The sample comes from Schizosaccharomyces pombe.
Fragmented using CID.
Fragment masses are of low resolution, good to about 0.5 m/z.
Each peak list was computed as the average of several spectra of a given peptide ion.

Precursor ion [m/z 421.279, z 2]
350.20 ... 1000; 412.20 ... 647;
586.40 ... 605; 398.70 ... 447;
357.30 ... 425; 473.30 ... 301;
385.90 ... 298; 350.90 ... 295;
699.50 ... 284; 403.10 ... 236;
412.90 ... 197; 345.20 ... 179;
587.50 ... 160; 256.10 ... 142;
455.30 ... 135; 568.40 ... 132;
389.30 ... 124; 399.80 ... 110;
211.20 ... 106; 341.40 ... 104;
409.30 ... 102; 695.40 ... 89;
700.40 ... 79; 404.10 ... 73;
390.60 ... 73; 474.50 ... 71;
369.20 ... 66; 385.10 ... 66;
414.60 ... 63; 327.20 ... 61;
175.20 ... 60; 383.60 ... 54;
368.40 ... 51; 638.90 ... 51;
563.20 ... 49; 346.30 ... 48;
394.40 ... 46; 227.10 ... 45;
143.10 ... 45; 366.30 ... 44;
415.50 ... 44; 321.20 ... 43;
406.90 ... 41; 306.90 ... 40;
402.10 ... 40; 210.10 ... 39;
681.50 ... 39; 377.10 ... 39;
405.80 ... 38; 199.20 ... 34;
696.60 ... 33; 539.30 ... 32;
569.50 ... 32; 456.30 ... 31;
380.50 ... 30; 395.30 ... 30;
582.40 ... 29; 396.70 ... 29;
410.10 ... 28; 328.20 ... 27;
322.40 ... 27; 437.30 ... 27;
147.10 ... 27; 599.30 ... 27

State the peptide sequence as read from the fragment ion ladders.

Since the precursor at m/z 421.279 has charge 2+, its neutral mass is 840.543 Da.

From a start of water plus a proton (19.018), the y ions read from the C-terminal end:
y1 147.10: +128.08 = K/Q
y3 345.20: +198.10 = possibly P + T, or V + V
y4 473.30: +128.10 = K/Q
y5 586.40: +113.10 = L/I
y6 699.50: +113.10 = L/I
Intact peptide (MH+) less the final y ion: 142.05 = perhaps A + A

b series read N-terminus first; origin at a proton (1.007):
b2 143.10: +142.09 = perhaps A + A
b3 256.10: +113.00 = L/I
b4 369.20: +113.10 = L/I
b 695.40: +326.20 = perhaps Y + Y
From the final b ion to the whole peptide (MH+ minus water): 128.14 = K/Q

Sequence with mass gaps: [142.09 Da]LL(K/Q)[198.10 Da](K/Q). Leu and Ile weigh the same, so both are written L.

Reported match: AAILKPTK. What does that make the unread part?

The gap of 142.09 is AA, calculated 142.074.
The gap of 198.10 is PT, calculated 198.100.
Its calculated mass is 840.543 Da, and the precursor gives 840.543.

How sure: very strong, 99%
Fragment ions:
y6++	350.20
p-H2O++	412.20
y5	586.40
y4	473.30
y7++	385.90
y6	699.50
y3	345.20
y5 13C	587.50
b3	256.10
y4-H2O	455.30
y5-H2O	568.40
y6-H2O++	341.40
b7	695.40
y6 13C	700.40
b4	369.20
y3-H2O	327.20
b2	143.10
y6-H2O	681.50
b7 13C	696.60
y5-H2O 13C	569.50
y1	147.10